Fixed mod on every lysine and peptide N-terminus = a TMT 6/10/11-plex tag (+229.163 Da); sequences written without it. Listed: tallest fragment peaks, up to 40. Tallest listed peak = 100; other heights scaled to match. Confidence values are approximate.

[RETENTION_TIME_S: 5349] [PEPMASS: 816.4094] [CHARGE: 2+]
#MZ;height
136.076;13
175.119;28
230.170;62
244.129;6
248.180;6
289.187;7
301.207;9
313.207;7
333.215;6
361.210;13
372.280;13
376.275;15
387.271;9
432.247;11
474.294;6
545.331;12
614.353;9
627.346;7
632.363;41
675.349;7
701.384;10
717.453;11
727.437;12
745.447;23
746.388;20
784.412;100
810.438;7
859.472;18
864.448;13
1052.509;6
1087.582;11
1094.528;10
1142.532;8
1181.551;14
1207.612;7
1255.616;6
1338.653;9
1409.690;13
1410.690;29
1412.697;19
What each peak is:
- y1 +R, 175.12
- y3 +LV, 387.27
- b1 +M, 361.21
- b2 +I, 474.29
- y10-CH4SO, 1094.53
- y11-CH4SO, 1207.61
- b5-CH4SO, 701.38
- b6-CH4SO, 864.45
- b8-CH4SO, 1052.51
- b9-CH4SO, 1181.55
- a1, 333.22
- parent-CH4SO^2, 784.41
- imm. Y, 136.08
- intact tag, 230.17
Possible peptides:
1. MISGM[Oxidation]YMGELVR - tentative, 40%
2. MISGMYM[Oxidation]GELVR - doubtful, 35%
3. M[Oxidation]ISGMYMGELVR - doubtful, 15%
The fragments leave the site open.
Neutral mass: 1630.804 Da

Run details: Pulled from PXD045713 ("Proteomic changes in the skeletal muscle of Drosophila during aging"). The sample was sourced from Drosophila melanogaster. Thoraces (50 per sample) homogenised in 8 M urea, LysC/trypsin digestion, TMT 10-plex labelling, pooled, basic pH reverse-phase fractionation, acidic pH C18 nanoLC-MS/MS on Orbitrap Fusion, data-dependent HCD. Sample conditions: run type: fraction series; strain: w1118; material: thorax (skeletal muscle), male; mixed conditions: age 1 week and 8 weeks; fraction: 7. Peptides were produced with trypsin as the protease. MS2 spectra: HCD, acquired on Orbitrap Fusion.